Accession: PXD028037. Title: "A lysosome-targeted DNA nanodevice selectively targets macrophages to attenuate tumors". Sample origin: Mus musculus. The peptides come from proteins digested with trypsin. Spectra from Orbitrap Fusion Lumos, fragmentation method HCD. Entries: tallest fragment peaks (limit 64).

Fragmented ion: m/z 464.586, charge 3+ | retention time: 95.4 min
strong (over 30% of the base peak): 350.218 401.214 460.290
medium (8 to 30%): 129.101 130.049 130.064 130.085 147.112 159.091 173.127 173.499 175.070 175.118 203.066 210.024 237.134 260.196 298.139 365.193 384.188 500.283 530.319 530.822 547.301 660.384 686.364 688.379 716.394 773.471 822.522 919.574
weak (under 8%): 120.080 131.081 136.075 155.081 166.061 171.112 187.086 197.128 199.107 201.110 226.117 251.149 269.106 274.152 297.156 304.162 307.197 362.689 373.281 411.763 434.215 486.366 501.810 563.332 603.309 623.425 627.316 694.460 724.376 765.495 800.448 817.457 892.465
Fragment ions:
  175.118 y1 +R
  304.162 y2 +E
  401.214 y3 +P
  201.110 y3²⁺
  500.283 y4 +V
  686.364 y5 +W
  237.134 b2 +VH
  350.218 b3 +L
  892.465 b8
  384.188 y3-NH3
  688.379 b7-H2O
  159.091 imm(W)
Assignment: VHLPSATWVPER
Probability correct: 0.99
Could also be: none in contention
Mods: none | Formula: C64H98N18O17 | Bond coverage: 7 of 11 | Observed mass: 1390.736 Da | Stretches of unproven order: V1-H2, P4-T7